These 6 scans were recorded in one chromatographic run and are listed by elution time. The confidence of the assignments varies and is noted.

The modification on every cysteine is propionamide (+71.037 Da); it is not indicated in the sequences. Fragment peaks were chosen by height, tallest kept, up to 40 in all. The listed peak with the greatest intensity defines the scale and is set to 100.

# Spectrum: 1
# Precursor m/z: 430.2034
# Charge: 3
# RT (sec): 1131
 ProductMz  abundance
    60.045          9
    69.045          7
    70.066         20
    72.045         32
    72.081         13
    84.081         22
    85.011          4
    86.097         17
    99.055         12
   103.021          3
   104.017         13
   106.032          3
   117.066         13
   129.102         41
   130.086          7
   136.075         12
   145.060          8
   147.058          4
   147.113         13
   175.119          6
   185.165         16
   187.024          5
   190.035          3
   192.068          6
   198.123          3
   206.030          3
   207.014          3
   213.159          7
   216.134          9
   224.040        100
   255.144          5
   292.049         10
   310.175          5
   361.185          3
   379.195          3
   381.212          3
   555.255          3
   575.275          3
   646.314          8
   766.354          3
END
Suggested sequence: GSSKYPNCAYK
Estimated confidence: 95%
Lower-ranked matches: -
Modified residues: only the fixed ones
From protein: Ribonuclease pancreatic (RNASE1, P61823)
Organism: Bos taurus
Residues whose order the peaks leave open: G1-S2, S3-Y5, P6-N7
Identified fragments: 129.102 is y1-H2O | 84.081 is Imm-K-NH3 | 70.066 is Imm-P | 147.113 is y1 | 117.066 is a2 | 136.075 is Imm-Y | 60.045 is Imm-S | 145.060 is b2 | 130.086 is y1-NH3 | 310.175 is y2 | 766.354 is y6 | 555.255 is y4 | 381.212 is y3

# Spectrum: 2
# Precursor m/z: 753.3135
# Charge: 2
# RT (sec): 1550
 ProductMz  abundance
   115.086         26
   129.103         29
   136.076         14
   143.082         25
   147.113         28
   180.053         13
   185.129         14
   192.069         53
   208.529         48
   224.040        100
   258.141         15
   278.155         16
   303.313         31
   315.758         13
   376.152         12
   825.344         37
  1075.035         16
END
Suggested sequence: AASSSNYCNQMMK
Estimated confidence: 90%
Lower-ranked matches: -
Modified residues: only the fixed ones
From protein: Ribonuclease pancreatic (RNASE1, P61823)
Organism: Bos taurus
Residues whose order the peaks leave open: S3-Y7, C8-M11
Identified fragments: 825.344 is y6 | 129.103 is y1-H2O | 147.113 is y1 | 115.086 is a2 | 143.082 is b2 | 278.155 is y2 | 136.076 is Imm-Y

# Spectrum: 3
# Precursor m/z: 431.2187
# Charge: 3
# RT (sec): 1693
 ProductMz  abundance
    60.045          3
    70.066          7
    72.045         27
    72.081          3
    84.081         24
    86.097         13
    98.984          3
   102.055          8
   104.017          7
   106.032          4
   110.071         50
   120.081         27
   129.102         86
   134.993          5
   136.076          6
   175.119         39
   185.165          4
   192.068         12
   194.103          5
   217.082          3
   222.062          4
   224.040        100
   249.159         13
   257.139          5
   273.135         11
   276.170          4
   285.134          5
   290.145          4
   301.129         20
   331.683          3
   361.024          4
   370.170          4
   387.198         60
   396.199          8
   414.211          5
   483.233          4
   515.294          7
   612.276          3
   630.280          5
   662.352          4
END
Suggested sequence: H[+15.9949]FLSEFKPDR
Estimated confidence: 70%
Lower-ranked matches: anything else, 30%
Identified fragments: 387.198 is y3 | 110.071 is Imm-H | 175.119 is y1 | 120.081 is Imm-F | 84.081 is Imm-K-NH3 | 301.129 is b2 | 86.097 is Imm-L/I | 273.135 is a2 | 396.199 is y6(2+) | 102.055 is Imm-E | 70.066 is Imm-P | 515.294 is y4 | 630.280 is b5 | 194.103 is y3(2+) | 414.211 is b3 | 483.233 is b4-H2O | 370.170 is y3-NH3 | 662.352 is y5 | 276.170 is int. FK | 290.145 is y2 | 217.082 is int. SE | 612.276 is b5-H2O | 331.683 is y5(2+) | 60.045 is Imm-S

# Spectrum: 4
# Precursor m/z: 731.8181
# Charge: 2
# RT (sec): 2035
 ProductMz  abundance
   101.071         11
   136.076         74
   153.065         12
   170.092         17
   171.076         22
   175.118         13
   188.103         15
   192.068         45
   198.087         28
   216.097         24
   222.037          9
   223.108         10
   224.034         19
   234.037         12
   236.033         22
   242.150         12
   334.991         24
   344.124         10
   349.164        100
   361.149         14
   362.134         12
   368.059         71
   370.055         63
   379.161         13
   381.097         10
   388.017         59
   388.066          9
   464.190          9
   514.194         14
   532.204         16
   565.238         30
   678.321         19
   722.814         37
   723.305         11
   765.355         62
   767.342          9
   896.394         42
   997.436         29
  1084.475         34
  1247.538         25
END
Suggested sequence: QSYSTMSITDCR
Estimated confidence: 99%
Lower-ranked matches: -
Modified residues: only the fixed ones
From protein: Ribonuclease pancreatic (RNASE1, P61823)
Organism: Bos taurus
Residues whose order the peaks leave open: Q1-S2
Identified fragments: 349.164 is y2 | 136.076 is Imm-Y | 765.355 is y6 | 896.394 is y7 | 722.814 is parent-H2O(2+) | 1084.475 is y9 | 565.238 is y4 | 997.436 is y8 | 198.087 is b2-H2O | 1247.538 is y10 | 216.097 is b2 | 678.321 is y5 | 188.103 is a2 | 361.149 is b3-H2O | 175.118 is y1 | 379.161 is b3 | 362.134 is b3-NH3 | 101.071 is a1 | 723.305 is parent-NH3(2+) | 464.190 is y3

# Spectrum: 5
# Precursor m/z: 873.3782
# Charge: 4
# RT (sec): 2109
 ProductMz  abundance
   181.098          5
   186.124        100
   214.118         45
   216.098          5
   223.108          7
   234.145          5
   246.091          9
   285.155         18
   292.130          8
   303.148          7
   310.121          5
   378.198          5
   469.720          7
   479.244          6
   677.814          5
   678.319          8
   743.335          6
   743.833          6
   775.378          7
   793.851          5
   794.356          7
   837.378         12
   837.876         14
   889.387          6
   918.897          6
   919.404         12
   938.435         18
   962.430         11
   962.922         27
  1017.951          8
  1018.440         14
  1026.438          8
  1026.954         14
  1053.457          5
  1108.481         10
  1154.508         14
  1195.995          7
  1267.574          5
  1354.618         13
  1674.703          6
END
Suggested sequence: NVACKN[+0.9840]GQTNCYQSYSTMSITDCRETGSSK
Estimated confidence: 50%
Lower-ranked matches: NVACKNGQTNCYQ[+0.9840]SYSTMSITDCRETGSSK, 30%; NVACKNGQTN[+0.9840]CYQSYSTMSITDCRETGSSK, 10%; anything else, 10%
From protein: Ribonuclease pancreatic (RNASE1, P61823)
Organism: Bos taurus
Identified fragments for the first candidate: 186.124 is a2 | 214.118 is b2 | 285.155 is b3 | 938.435 is y8 | 837.876 is y15(2+) 13C | 1154.508 is y10 | 1354.618 is y12 | 837.378 is y15(2+) | 919.404 is y16(2+) 13C | 962.430 is y17(2+) | 246.091 is int. AC | 292.130 is int. YQ | 303.148 is int. CK | 794.356 is y14(2+) 13C | 469.720 is y8(2+) | 918.897 is y16(2+) | 479.244 is y5 | 743.833 is y13(2+) 13C | 743.335 is y13(2+) | 1053.457 is y9 | 793.851 is y14(2+) | 378.198 is y4 | 216.098 is int. TN | 677.814 is y12(2+) | 234.145 is y2

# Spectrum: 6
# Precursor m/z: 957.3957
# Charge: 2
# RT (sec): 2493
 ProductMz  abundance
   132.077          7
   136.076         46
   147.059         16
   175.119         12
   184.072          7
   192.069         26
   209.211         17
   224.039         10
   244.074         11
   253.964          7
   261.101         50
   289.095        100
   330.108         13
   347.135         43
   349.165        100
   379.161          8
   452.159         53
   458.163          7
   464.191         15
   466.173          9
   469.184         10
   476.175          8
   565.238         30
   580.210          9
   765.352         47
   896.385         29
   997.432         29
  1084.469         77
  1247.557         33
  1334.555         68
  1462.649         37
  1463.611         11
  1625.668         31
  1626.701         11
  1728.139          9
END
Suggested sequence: NCYQSYSTMSITDCR
Estimated confidence: 99%
Lower-ranked matches: -
Modified residues: only the fixed ones
From protein: Ribonuclease pancreatic (RNASE1, P61823)
Organism: Bos taurus
Residues whose order the peaks leave open: N1-C2, S10-I11
Identified fragments: 289.095 is b2 | 349.165 is y2 | 1084.469 is y9 | 1334.555 is y11 | 452.159 is b3 | 261.101 is a2 | 765.352 is y6 | 136.076 is Imm-Y | 1462.649 is y12 | 1247.557 is y10 | 1625.668 is y13 | 565.238 is y4 | 896.385 is y7 | 997.432 is y8 | 464.191 is y3 | 175.119 is y1 | 466.173 is int. CYQ | 580.210 is b4 | 379.161 is int. YQS

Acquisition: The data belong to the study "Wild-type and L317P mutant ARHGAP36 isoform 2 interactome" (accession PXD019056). This sample is of Mus musculus origin. The study asks which proteins preferentially bind active ARHGAP36 isoform 2, a Gli-activating GAP-like protein. NIH-3T3 fibroblasts were retrovirally transduced with LAP-tagged wild-type or inactive L317P mutant ARHGAP36, and interactors were isolated by tandem affinity purification and compared by spectral counting. Experimental condition: strain: NIH-3T3; material: fibroblast cells; treatment: retroviral transduction of ARHGAP36-LAP; time: 24 hours after transduction; medium: DMEM with 10% calf serum; extract: LAP tandem affinity purification (anti-GFP and S-protein beads), on-bead digest. The protease used was trypsin.